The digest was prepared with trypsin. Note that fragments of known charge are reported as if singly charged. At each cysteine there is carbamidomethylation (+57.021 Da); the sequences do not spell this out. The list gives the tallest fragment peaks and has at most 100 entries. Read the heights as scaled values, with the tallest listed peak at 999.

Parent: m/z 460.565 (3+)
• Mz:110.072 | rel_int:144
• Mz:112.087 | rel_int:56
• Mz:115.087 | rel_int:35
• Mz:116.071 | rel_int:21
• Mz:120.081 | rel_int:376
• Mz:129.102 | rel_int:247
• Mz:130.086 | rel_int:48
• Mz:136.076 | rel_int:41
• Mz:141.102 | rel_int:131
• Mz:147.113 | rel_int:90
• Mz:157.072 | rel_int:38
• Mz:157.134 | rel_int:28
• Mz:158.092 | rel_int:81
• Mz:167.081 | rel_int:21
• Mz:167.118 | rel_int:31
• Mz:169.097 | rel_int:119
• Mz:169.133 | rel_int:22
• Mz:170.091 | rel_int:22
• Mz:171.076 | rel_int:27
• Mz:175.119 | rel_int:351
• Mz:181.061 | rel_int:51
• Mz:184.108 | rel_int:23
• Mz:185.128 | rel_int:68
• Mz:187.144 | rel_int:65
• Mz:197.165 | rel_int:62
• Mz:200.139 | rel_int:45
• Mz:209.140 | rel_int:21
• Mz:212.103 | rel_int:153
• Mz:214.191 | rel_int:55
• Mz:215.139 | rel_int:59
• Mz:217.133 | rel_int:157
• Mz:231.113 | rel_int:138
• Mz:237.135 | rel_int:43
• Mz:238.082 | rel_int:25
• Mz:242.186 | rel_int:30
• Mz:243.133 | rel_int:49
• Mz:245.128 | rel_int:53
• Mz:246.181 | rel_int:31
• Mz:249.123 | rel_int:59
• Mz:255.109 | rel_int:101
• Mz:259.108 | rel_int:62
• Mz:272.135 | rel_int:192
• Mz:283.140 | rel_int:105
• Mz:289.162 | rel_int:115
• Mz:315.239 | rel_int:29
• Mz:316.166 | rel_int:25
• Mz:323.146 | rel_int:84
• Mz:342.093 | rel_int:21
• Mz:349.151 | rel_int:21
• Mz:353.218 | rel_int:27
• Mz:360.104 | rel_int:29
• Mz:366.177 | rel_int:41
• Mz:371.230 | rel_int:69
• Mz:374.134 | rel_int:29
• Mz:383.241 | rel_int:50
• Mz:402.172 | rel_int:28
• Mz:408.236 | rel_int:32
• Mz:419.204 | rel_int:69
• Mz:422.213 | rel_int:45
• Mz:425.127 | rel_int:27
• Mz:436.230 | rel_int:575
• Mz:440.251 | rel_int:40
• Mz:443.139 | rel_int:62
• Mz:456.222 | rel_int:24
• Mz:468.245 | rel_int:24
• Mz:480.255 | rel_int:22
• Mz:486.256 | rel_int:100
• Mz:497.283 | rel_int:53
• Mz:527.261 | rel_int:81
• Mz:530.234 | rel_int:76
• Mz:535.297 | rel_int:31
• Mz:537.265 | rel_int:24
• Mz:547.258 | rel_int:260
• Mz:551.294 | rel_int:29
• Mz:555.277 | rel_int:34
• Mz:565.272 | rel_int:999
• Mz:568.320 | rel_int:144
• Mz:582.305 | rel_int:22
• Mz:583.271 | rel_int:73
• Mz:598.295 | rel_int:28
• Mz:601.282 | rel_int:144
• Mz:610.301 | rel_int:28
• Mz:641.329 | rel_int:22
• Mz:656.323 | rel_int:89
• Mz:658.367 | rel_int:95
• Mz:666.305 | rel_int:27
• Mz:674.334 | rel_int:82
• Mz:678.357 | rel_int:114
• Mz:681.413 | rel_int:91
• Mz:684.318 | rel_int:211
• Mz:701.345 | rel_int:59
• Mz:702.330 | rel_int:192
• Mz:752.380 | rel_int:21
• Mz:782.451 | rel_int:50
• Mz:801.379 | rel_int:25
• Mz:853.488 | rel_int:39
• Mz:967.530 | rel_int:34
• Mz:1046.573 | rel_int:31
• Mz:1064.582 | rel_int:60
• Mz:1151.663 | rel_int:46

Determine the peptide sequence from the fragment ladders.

For the precursor at m/z 460.565 in charge state 3+, the neutral mass is 1378.673 Da.

y-ion series, C-terminus onward, starting at 19.018 (water plus a proton):
y1 175.119: +156.101 = R
y2 289.162: +114.043 = N
y3 436.230: +147.068 = F
y4 565.272: +129.042 = E
y5 678.357: +113.085 = L/I
Last y ion to MH+: 701.32 = residues left unassigned

b-ion series, N-terminus onward, starting at 1.007 (a proton):
b2 242.186: +241.179 = a gap, perhaps K + L/I
b3 371.230: +129.044 = E
b4 486.256: +115.026 = D
b5 601.282: +115.026 = D
b6 702.330: +101.048 = T

Together the steps give [241.179 Da]EDDTLEFNR, with each open stretch written as its mass. L stands for leucine or isoleucine, which have the same mass.

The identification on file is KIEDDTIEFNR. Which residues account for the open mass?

241.179 Da is KI, whose residues add up to 241.179.
Total: 1378.673 Da calculated, 1378.673 Da from the precursor.

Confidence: 99%
Annotated peaks: y1 at 175.119; y2 at 289.162; y3 at 436.230; y4 at 565.272; y4^2 at 283.140; y5 at 678.357; b2 at 242.186; b3 at 371.230; b4 at 486.256; b5 at 601.282; b6 at 702.330; y1-NH3 at 158.092; y2-NH3 at 272.135; y3-NH3 at 419.204; y4-H2O at 547.258; b3-H2O at 353.218; b4-H2O at 468.245; b5-H2O at 583.271; b6-H2O at 684.318; b9-H2O^2 at 537.265; a2 at 214.191; a6 at 674.334; internal TI-CO at 187.144; internal TI at 215.139; internal IE at 243.133; internal EDD-H2O at 342.093; internal EDD at 360.104; R-NH3 immonium at 112.087; F immonium at 120.081